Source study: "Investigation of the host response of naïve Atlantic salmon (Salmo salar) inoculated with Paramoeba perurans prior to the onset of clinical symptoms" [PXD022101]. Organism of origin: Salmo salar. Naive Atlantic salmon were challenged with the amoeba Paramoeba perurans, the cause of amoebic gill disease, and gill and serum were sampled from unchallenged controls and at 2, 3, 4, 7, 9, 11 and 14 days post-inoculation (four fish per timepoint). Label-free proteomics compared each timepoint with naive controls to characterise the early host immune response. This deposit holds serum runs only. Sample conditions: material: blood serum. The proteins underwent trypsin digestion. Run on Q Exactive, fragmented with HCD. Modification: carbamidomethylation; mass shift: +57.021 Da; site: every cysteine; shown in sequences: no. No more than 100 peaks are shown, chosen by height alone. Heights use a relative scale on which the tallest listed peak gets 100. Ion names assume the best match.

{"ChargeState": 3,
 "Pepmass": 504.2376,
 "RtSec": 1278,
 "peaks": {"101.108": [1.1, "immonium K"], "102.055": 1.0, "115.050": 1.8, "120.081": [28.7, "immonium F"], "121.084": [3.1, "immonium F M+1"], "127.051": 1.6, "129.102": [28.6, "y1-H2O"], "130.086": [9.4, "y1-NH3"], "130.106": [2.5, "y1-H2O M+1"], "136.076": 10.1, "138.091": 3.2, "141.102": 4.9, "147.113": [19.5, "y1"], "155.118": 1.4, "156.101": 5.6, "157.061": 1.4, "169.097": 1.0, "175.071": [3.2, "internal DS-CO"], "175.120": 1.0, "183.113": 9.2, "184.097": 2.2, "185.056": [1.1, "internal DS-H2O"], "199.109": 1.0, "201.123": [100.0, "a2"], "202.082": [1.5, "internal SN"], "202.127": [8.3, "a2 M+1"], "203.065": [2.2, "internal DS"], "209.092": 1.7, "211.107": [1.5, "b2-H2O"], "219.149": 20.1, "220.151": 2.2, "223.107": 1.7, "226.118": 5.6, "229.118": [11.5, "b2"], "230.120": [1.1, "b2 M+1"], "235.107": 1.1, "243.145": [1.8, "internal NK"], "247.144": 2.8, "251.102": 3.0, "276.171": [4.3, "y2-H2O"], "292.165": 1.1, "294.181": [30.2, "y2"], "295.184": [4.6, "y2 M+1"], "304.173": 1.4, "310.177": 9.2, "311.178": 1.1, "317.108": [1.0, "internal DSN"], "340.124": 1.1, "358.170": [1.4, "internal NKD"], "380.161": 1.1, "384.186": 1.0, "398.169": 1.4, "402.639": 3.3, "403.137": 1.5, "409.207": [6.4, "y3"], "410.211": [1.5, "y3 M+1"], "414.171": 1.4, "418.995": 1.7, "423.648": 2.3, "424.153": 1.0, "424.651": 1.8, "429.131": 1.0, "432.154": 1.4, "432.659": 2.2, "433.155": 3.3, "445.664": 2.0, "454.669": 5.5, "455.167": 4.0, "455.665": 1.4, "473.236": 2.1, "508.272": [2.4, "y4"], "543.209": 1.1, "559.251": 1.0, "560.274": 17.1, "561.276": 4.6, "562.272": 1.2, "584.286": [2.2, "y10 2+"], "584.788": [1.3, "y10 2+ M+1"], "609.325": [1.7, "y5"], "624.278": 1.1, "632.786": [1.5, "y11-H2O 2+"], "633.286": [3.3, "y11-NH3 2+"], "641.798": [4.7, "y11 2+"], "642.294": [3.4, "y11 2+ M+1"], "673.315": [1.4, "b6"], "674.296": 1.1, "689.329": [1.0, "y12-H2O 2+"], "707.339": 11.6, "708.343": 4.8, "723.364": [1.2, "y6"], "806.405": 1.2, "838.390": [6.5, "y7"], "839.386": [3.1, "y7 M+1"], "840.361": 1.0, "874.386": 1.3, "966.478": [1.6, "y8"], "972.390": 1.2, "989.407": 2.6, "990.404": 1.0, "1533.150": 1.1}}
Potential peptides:
1. DLDSNKDNTVDFK: 0.99
Monoisotopic mass: 1509.6947 Da; Precursor mass error: -2.5 ppm; Share of listed intensity explained: 62%; Bond coverage: 10 of 12; Measured neutral mass: 1509.691 Da; Residues whose order the peaks leave open: D1-L2, S4-N5